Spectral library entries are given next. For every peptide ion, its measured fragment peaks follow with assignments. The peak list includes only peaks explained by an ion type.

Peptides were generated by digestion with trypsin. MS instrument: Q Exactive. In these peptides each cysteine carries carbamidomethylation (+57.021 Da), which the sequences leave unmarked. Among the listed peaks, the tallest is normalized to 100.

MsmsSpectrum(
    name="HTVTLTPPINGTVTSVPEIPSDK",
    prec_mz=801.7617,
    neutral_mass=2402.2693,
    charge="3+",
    peak_mz=[110.071, 129.102, 130.086, 147.113, 173.128, 187.144, 197.128, 199.107, 201.123, 215.138, 227.101, 228.133, 239.113, 285.155, 318.179, 338.182, 340.187, 349.172, 422.240, 428.211, 446.224, 534.302, 552.309, 559.303, 566.308, 635.351, 653.358, 785.402, 960.542, 1072.551],
    I=[21.3, 14.7, 6.4, 13.1, 5.9, 5.3, 6.4, 7.3, 11.9, 11.6, 24.1, 5.6, 19.5, 5.0, 4.3, 4.8, 6.9, 5.7, 5.0, 10.4, 100.0, 5.8, 4.2, 5.0, 5.0, 49.5, 28.0, 53.9, 5.8, 8.4],
    annotation=["immonium H", "y1-H2O", "y1-NH3", "y1", "internal TV-CO", "internal TL-CO", "internal VP", "internal TP", "internal TV", "internal TL", "internal PE", "internal IN", "b2", "internal ING", "b6-H2O++", "b3", "internal PEI", "y3", "internal PPIN", "y4-H2O", "y4", "b5-H2O", "b5", "y5", "b11++", "b6-H2O", "b6", "y7", "b9", "y10"]
)
Conf.: high

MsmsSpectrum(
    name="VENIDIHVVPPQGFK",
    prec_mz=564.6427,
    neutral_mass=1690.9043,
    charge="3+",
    peak_mz=[120.081, 129.102, 130.086, 147.113, 201.124, 229.119, 343.162, 351.203, 576.315, 666.350, 673.368, 772.437, 821.418, 871.508, 902.474, 1008.560],
    I=[32.0, 13.4, 4.9, 9.1, 23.8, 13.0, 9.9, 4.8, 7.8, 5.8, 100.0, 28.9, 5.1, 13.7, 6.3, 21.5],
    annotation=["immonium F", "y1-H2O", "y1-NH3", "y1", "a2", "b2", "b3", "y3", "y5", "b6-H2O", "y6", "y7", "b7", "y8", "b8-H2O", "y9"]
)
Conf.: high

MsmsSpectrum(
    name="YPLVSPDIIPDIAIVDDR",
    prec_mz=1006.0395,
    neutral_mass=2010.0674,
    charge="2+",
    peak_mz=[175.118, 183.149, 185.091, 187.107, 211.143, 213.086, 233.128, 261.122, 273.118, 290.145, 300.118, 310.211, 326.170, 356.195, 374.206, 405.169, 413.201, 439.254, 445.279, 473.275, 510.289, 532.311, 560.307, 617.326, 688.363, 801.442, 1013.519, 1239.689, 1354.705, 1451.772, 1538.798],
    I=[40.6, 28.9, 3.2, 3.1, 49.0, 15.7, 41.2, 61.7, 3.5, 54.0, 5.3, 30.6, 20.2, 12.0, 37.1, 4.6, 8.0, 5.9, 21.3, 9.9, 4.7, 3.5, 6.8, 3.9, 5.7, 47.2, 75.4, 38.3, 5.0, 100.0, 40.4],
    annotation=["y1", "internal PL-CO", "internal SP", "internal VS", "internal PL", "internal PD", "a2", "b2", "y2-NH3", "y2", "internal SPD", "internal PLV", "internal PDI", "b3-H2O", "b3", "y3", "internal SPDI", "internal PDII", "a4", "b4", "internal PDIAI", "a5", "b5", "y5", "y6", "y7", "y9", "y11", "y12", "y13", "y14"]
)
Conf.: high

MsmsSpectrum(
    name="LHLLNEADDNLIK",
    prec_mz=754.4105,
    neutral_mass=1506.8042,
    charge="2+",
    peak_mz=[110.070, 129.102, 130.086, 147.113, 223.155, 251.151, 260.197, 343.163, 346.225, 364.235, 487.325, 602.350, 717.375, 720.408, 788.413, 917.462, 1021.495, 1031.506, 1118.510, 1135.540, 1144.588, 1240.643, 1257.671, 1394.729],
    I=[20.4, 8.0, 6.7, 10.5, 22.1, 100.0, 6.9, 4.4, 7.2, 60.4, 13.0, 10.3, 6.6, 6.0, 14.0, 9.1, 4.4, 32.3, 5.4, 24.3, 45.2, 4.9, 51.7, 16.3],
    annotation=["immonium H", "y1-H2O", "y1-NH3", "y1", "a2", "b2", "y2", "internal DNL", "b3-H2O", "b3", "y4", "y5", "y6", "b6", "y7", "y8", "b9", "y9", "b10-NH3", "b10", "y10", "y11-NH3", "y11", "y12"]
)
Conf.: high